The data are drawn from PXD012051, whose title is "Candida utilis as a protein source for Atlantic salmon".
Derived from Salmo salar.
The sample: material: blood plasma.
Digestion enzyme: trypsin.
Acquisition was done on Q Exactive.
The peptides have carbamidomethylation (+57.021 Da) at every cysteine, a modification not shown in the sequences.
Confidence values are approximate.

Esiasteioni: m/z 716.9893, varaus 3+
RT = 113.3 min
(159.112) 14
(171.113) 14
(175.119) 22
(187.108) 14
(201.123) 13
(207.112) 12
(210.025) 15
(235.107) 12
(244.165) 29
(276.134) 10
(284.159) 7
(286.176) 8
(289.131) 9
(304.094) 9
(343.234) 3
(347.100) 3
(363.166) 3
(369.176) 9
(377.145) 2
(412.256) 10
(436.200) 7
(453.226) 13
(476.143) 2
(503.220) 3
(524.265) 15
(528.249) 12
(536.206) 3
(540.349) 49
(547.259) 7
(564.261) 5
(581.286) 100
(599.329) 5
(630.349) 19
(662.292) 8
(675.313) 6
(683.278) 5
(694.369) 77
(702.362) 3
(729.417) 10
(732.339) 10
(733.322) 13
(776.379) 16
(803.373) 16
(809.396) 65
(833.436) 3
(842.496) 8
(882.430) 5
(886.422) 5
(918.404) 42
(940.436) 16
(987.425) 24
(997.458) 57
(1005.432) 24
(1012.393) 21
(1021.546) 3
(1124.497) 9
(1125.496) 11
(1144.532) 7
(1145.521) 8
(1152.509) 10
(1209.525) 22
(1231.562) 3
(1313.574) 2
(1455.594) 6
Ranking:
1. GGAADRFGADSFGMDLGAFMR, probability 0.99
Molecular formula: C92H137N27O29S2 | Calculated monoisotopic mass: 2147.9517 Da | Error: -2.6 ppm | Explained intensity: 64% | Backbone bonds with an ion: 14 of 20 | Protein: Fibrinogen alpha chain (LOC106578169, A0A1S3N9Y0) | Location: 447-467 | Observed mass: 2147.946 Da
Annotated peaks: internal LG (171.11) | y1 (175.12) | internal SF-CO (207.11) | internal SF (235.11) | internal FGA (276.13) | y2-NH3 (289.13) | internal GMD (304.09) | y3-NH3 (436.20) | y3 (453.23) | b11²⁺ (503.22) | y4 (524.27) | b6 (528.25) | y5-NH3 (564.26) | y5 (581.29) | b7 (675.31) | y6 (694.37) | b8 (732.34) | b9 (803.37) | y7 (809.40) | b10 (918.40) | y8 (940.44) | b11-H2O (987.43) | y9 (997.46) | b11 (1005.43) | y10 (1144.53) | b12 (1152.51) | b13 (1209.53) | y11 (1231.56) | b15 (1455.59)